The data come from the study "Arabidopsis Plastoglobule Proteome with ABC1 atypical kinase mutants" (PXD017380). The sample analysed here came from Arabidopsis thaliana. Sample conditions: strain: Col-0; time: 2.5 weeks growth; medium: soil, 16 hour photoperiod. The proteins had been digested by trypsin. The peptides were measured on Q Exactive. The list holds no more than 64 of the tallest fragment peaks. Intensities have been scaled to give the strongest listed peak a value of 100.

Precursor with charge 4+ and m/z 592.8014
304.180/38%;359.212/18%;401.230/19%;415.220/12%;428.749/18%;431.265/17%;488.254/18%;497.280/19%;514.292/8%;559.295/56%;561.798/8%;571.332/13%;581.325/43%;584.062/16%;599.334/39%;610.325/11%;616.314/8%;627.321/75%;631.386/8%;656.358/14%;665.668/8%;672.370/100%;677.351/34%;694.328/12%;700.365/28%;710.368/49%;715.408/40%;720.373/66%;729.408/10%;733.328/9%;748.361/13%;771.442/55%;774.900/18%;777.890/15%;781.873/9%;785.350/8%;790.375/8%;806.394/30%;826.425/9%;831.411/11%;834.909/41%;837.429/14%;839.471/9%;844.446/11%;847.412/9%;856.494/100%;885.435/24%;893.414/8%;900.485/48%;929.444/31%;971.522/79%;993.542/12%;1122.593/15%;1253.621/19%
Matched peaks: y4 (431.265), y6 +TV (631.386), y8 +PQ (856.494), y8(2+) (428.749), y9 +H (993.542), y9(2+) (497.280), y10 +E (1122.593), y10(2+) (561.798), y11 +M (1253.621), y11(2+) (627.321), y13(2+) +SV (720.373), y14(2+) +D (777.890), y15(2+) +G (806.394), y16(2+) +G (834.909), y17(2+) +T (885.435), b2 +FR (304.180), b3 +P (401.230), b5 +PT (599.334), b6 +T (700.365), b9 +GGD (929.444), y8-NH3 (839.471), b5-H2O (581.325)
Best hit: FRPPTTGGDSVMEHPQTVGLNK
Posterior probability: 99%
Modifications: none
Monoisotopic mass: 2367.1641 Da
Mass error: +5.2 ppm
Intensity explained: 48%
Bonds covered: 13 of 21
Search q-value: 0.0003
Measured neutral mass: 2367.176 Da
Order taken from the database: F1-R2, P4-T5, S10-V11, P15-Q16, T17-V18, G19-K22